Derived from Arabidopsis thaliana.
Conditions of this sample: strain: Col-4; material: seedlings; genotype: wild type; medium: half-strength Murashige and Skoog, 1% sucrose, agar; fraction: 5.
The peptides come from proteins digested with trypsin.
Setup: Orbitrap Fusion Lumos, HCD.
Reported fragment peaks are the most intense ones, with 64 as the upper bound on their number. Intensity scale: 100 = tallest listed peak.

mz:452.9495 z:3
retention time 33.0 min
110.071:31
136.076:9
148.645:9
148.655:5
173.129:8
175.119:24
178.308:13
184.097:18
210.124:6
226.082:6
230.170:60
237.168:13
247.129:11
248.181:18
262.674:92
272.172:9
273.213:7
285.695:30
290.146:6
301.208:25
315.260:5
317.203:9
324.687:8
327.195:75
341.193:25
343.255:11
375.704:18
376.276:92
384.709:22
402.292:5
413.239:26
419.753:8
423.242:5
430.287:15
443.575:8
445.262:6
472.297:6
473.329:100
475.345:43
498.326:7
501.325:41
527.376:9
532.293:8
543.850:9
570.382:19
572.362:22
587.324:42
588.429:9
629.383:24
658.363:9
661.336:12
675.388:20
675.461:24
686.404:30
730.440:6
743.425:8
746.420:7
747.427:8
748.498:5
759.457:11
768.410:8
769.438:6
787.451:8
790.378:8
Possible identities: {"[+229.1629]-SLAAGGTPPK[+229.1629]": 0.99}
PTMs: a TMT 6/10/11-plex tag on the N-terminus and a TMT 6/10/11-plex tag on K10; Formula: C55[13C]8H107N13[15N]2O17; Precursor error: +6.5 ppm; Bond coverage: 9 of 9; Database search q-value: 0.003; Precursor neutral mass: 1355.827 Da; Order not shown by the fragments: none
Fragment annotation:
m/z 376.276: y1
m/z 473.329: y2
m/z 237.168: y2(2+)
m/z 570.382: y3
m/z 285.695: y3(2+)
m/z 317.203: b1
m/z 430.287: b2
m/z 501.325: b3
m/z 572.362: b4
m/z 629.383: b5
m/z 686.404: b6
m/z 787.451: b7
m/z 419.753: y7-H2O(2+)
m/z 769.438: b7-H2O
m/z 402.292: a2
m/z 759.457: a7
m/z 230.170: cleaved tag